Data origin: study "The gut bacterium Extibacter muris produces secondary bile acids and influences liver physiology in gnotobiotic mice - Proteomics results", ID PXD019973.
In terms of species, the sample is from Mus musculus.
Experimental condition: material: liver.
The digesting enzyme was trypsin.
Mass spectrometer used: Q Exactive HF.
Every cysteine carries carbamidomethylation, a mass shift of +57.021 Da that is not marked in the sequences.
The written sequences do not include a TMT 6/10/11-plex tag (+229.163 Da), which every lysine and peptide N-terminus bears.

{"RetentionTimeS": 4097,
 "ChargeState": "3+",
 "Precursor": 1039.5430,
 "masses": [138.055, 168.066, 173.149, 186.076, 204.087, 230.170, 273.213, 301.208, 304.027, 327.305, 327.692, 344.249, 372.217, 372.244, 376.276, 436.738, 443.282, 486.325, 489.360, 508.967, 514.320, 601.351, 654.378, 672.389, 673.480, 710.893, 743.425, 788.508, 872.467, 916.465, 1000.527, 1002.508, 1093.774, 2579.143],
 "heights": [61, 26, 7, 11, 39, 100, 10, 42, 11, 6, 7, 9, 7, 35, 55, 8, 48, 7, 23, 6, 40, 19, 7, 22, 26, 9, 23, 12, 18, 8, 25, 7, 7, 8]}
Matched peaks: cleaved tag = 230.17 | a1 = 273.21 | b1 = 301.21 | a2 = 344.25 | b2 = 372.24 | y1 = 376.28 | b3 = 443.28 | a4 = 486.33 | y2 = 489.36 | b4 = 514.32 | b5 = 601.35 | b6-H2O = 654.38 | b6 = 672.39 | y4 = 673.48 | b7 = 743.43 | y5 = 788.51 | b8 = 872.47 | y15++ = 916.47 | b10 = 1000.53 | y17++ = 1002.51
Suggested sequence: AAAASAAEAGIATPGTEGERDSDDALLK
Confidence: firm, 99%
Alternatives: none found
Modifications: only the fixed ones; Molecular formula: C125[13C]8H220N34[15N]2O49; Calculated mass: 3115.6039 Da; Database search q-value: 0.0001; Order not shown by the fragments: A9-G10, A12-T13, P14-D23, A25-L26